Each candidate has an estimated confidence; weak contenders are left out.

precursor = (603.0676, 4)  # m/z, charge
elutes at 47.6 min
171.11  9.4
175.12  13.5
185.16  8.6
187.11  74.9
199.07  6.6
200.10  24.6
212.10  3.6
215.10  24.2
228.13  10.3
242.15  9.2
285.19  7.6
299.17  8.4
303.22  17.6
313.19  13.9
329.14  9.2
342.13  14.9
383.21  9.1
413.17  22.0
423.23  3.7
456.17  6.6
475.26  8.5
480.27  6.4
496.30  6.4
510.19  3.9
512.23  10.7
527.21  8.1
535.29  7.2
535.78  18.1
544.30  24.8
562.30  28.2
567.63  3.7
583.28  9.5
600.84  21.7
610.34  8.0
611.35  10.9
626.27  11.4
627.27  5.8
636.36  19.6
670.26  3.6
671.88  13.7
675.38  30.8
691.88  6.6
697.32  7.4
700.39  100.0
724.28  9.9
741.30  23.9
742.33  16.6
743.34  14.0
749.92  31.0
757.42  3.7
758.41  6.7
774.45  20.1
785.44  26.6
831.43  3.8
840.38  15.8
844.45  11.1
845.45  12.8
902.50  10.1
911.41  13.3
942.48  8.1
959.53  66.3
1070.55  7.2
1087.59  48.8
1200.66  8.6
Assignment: DVNPDEAVAVGAAIQGQVLSGDRK
ID confidence: very strong, 99%
Formula: C101H169N31O37; Monoisotopic mass: 2408.2296 Da; Cleavages seen: 18 of 23; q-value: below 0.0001; Order taken from the database: D1-V2, P4-E6, G21-D22, R23-K24
Fragment assignments:
mz,ion
303.22,y2 +RK
475.26,y4 +GD
562.30,y5 +S
675.38,y6 +L
774.45,y7 +V
902.50,y8 +Q
959.53,y9 +G
480.27,y9^2
1087.59,y10 +Q
544.30,y10^2
1200.66,y11 +I
600.84,y11^2
636.36,y12^2 +A
671.88,y13^2 +A
700.39,y14^2 +G
749.92,y15^2 +V
785.44,y16^2 +A
215.10,b2 +DV
329.14,b3 +N
670.26,b6 +PDE
741.30,b7 +A
840.38,b8 +V
911.41,b9 +A
757.42,y7-NH3
1070.55,y10-NH3
535.29,y10-H2O^2
535.78,y10-NH3^2
691.88,y14-NH3^2
724.28,b7-NH3
187.11,a2
171.11,internal AV
200.10,internal GAA
212.10,internal NP
228.13,internal QV
242.15,internal IQ
299.17,internal IQG
313.19,internal AIQ
342.13,internal PDE
413.17,internal PDEA
456.17,internal NPDE
512.23,internal PDEAV
583.28,internal PDEAVA

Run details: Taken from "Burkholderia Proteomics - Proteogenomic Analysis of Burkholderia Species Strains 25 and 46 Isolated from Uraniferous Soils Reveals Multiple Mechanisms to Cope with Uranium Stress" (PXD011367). The sample analysed here came from Burkholderia sp. H5.7(2011). Protein cleavage by trypsin. What were the spectra measured on? Q Exactive.